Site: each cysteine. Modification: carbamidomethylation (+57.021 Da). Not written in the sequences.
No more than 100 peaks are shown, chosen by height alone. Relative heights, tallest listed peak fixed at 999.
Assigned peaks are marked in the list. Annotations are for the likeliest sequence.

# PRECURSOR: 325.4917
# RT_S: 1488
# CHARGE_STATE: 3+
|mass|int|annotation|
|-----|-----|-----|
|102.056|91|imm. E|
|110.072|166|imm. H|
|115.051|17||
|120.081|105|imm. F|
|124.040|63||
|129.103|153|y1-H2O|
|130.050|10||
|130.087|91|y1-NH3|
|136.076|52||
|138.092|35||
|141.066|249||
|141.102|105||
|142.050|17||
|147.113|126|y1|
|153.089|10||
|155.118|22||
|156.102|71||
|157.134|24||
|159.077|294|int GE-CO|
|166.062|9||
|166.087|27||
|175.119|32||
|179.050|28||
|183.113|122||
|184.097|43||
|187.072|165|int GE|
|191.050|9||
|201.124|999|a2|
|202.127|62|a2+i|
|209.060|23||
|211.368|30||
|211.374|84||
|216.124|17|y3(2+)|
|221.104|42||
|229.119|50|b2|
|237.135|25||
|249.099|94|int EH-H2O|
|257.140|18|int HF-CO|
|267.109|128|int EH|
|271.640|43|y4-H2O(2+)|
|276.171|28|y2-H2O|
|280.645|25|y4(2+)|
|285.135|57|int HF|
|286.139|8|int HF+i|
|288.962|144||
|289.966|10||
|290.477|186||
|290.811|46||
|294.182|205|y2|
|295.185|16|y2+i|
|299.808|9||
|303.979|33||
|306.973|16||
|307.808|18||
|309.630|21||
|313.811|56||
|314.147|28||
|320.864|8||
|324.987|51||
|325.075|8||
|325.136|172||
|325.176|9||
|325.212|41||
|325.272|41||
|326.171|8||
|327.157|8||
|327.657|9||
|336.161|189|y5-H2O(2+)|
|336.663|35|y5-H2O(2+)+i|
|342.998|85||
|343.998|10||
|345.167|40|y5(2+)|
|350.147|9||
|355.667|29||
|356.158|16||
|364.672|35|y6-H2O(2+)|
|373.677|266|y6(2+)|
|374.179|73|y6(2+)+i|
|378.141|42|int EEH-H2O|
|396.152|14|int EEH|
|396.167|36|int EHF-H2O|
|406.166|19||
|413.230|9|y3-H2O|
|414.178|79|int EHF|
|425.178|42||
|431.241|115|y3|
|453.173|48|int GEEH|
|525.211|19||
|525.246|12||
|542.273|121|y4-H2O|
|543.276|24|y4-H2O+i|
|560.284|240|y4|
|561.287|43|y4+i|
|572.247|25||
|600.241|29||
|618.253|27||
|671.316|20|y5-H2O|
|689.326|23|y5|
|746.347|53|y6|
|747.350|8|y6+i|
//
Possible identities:
1. DLGEEHFK | 0.99
Elemental formula: C43H63N11O15 | Precursor mass error: +2.8 ppm | Intensity explained: 65% | Bonds covered: 6 of 7 | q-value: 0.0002 | Species: Bos taurus | Neutral mass: 973.453 Da | Stretches of unproven order: D1-L2

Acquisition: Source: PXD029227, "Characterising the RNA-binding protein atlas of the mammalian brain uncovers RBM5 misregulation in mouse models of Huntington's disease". Sample from Mus musculus. Experimental condition: material: brain hemisphere dissociated cells; genotype: wild type (R6/2 littermate); treatment: UV cross-linked (254 nm); extract: oligo(dT) pull-down of RNA-bound peptides; method: Q Exactive HF, C18 nanoLC, DDA. Digestion protease: trypsin. Precursor fragmentation: HCD.